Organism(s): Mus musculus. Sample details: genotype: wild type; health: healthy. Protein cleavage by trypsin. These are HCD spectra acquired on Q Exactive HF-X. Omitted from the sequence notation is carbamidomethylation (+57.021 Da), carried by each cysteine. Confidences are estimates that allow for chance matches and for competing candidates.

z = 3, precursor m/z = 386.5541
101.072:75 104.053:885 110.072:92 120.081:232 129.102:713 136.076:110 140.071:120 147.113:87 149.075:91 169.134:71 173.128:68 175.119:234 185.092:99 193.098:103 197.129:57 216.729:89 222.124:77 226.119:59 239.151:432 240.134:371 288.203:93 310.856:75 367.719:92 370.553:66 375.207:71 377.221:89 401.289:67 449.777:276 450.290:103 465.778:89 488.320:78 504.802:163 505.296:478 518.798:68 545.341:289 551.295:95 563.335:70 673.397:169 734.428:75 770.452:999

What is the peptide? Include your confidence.
MQKPQGSLLR [very strong, 99%]

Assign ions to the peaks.
770.452 [y7]; 104.053 [Imm-M]; 505.296 [y9-NH3²⁺]; 545.341 [y5]; 449.777 [y8²⁺]; 175.119 [y1]; 673.397 [y6]; 504.802 [y9-H2O²⁺]; 288.203 [y2]; 377.221 [y7-NH3²⁺]; 488.320 [y4]; 101.072 [Imm-Q]; 401.289 [y3]; 226.119 [int PQ]

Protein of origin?
Alpha-N-acetylgalactosaminide alpha-2,6-sialyltransferase 6 (St6galnac6, Q9JM95), residues 189 to 198.